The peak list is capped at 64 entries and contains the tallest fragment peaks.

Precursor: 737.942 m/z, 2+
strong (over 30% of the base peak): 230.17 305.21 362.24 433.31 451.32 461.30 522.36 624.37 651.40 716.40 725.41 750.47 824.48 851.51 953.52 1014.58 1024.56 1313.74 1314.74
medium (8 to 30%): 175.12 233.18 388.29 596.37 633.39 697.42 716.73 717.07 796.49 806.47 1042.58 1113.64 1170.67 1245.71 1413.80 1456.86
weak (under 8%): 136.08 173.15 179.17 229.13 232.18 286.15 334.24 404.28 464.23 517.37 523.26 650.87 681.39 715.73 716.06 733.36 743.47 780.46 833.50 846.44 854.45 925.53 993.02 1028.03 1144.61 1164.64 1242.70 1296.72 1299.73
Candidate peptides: {"[+304.2071]-GVYTVEAK[+304.2071]": "99%"}
Mods: a TMTpro tag on the N-terminus and a TMTpro tag on K8
Matched intensity: 65%
Taxon: Mus musculus
Neutral mass: 1473.869 Da
Labelled peaks:
451.32: y1
522.36: y2
651.40: y3
750.47: y4
851.51: y5
1014.58: y6
1113.64: y7
362.24: b1
461.30: b2
624.37: b3
725.41: b4
824.48: b5
953.52: b6
1024.56: b7
633.39: y3-H2O
833.50: y5-H2O
806.47: b5-H2O
334.24: a1
433.31: a2
596.37: a3
697.42: a4
796.49: a5
925.53: a6
136.08: Imm-Y
305.21: cleaved tag

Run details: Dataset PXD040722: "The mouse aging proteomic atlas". Taxonomy: Mus musculus. Sample details: strain: C57BL/6J; genotype: wild type; mixed in run: ages 6, 15, 24 and 30 months. Proteins were proteolysed with trypsin. The spectra were recorded on Orbitrap Fusion Lumos.